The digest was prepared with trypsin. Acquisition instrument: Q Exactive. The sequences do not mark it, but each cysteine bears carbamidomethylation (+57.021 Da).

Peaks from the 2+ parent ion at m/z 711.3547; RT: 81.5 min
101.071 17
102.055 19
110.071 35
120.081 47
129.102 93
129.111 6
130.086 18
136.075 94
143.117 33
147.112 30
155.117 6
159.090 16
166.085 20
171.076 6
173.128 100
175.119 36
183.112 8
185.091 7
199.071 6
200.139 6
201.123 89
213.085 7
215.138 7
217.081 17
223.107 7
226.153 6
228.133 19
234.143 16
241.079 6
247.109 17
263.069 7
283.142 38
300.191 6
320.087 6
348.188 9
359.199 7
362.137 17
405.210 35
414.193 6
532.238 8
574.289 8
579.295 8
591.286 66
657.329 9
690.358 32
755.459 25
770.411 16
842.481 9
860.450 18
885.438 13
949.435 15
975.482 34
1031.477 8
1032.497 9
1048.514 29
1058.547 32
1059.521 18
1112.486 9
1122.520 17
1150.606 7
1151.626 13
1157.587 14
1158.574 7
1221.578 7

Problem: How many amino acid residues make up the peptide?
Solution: The peptide has 13 residues.

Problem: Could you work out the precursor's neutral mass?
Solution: 1420.695 Da = 2 × (m/z − 1.00728).

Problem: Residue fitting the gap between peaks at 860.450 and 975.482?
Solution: Subtraction gives 115.032, which matches the residue mass of aspartate (D) (115.027).

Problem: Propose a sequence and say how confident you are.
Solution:
* TVVM(+15.99)DGLVWGNSK [0.99]

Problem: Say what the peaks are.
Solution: 173.128 a2 | 129.102 y1-H2O | 201.123 b2 | 591.286 y5 | 405.210 y4 | 975.482 y9 | 690.358 y6 | 147.112 y1 | 860.450 y8 | 130.086 y1-NH3 | 1122.520 y10 | 362.137 internal VM(+15.99)D | 234.143 y2 | 159.090 immonium W | 1157.587 y11-CH4SO | 348.188 y3 | 183.112 b2-H2O | 1221.578 y11 | 300.191 b3 | 320.087 internal M(+15.99)DG

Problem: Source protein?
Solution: EEF1D (MEDL_4208, A0A8S3Q0I9), residues 152 to 164.

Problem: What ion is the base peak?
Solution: m/z 173.128 is labelled a2, which refers to the first 2 residues (TV), charge 1+, minus CO.